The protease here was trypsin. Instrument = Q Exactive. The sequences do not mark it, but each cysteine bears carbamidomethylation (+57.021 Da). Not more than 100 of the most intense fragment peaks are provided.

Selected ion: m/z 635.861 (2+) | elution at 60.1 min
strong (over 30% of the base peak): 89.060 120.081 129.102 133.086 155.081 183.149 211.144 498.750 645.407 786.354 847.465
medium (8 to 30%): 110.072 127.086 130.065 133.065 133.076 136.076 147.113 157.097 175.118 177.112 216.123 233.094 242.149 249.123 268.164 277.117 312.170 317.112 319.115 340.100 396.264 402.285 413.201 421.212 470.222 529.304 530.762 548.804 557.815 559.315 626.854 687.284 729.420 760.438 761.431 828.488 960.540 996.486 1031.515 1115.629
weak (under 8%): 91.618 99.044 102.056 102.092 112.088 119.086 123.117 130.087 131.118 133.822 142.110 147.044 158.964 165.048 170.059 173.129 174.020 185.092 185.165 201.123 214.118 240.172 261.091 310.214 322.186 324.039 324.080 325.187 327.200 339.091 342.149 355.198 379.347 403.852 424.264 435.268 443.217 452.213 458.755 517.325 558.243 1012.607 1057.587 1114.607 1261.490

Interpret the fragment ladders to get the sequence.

In neutral form, the 2+ precursor at m/z 635.861 has a mass of 1269.707 Da.

y ions in order from the C-terminus, measured from water plus a proton (19.018):
y1 175.118: +156.100 = R
y2 322.186: +147.068 = F
y3 435.268: +113.082 = L/I
y5 645.407: +210.139 = perhaps L/I + P (order unknown)
y6 760.438: +115.031 = D
y7 847.465: +87.027 = S
y8 960.540: +113.075 = L/I
y9 1057.587: +97.047 = P
y10 1114.607: +57.020 = G
From the final y ion to the full peptide (MH+): 156.11 = perhaps R, or G + V (order unknown)

b series | from N-terminus | start H+ (1.007):
b? 157.097: +156.090 = perhaps R, or G + V (order unknown)
b? 214.118: +57.021 = G

Sequence with mass gaps: <gap 156.090>GPLSD<gap 210.139>LFR. Mass does not tell L from I, so L stands for either.

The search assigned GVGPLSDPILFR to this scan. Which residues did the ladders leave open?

The gap of 156.090 is GV, calculated 156.090.
The gap of 210.139 is PI, calculated 210.137.
The whole peptide comes to 1269.708 Da, against 1269.707 measured.

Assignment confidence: 99%
Peak labels:
y5+ 645.407
y7+ 847.465
a2+ 129.102
imm F 120.081
y6+ 760.438
y1+ 175.118
y9++ 529.304
p-H2O++ 626.854
b2+ 157.097
internal-GPL 268.164
y8+ 960.540
y10++ 557.815
internal-PLSD 413.201
y10-H2O++ 548.804
y9+ 1057.587
y10+ 1114.607
b3+ 214.118
internal-GPLS 355.198
y3+ 435.268
y2+ 322.186
imm R-NH3 112.088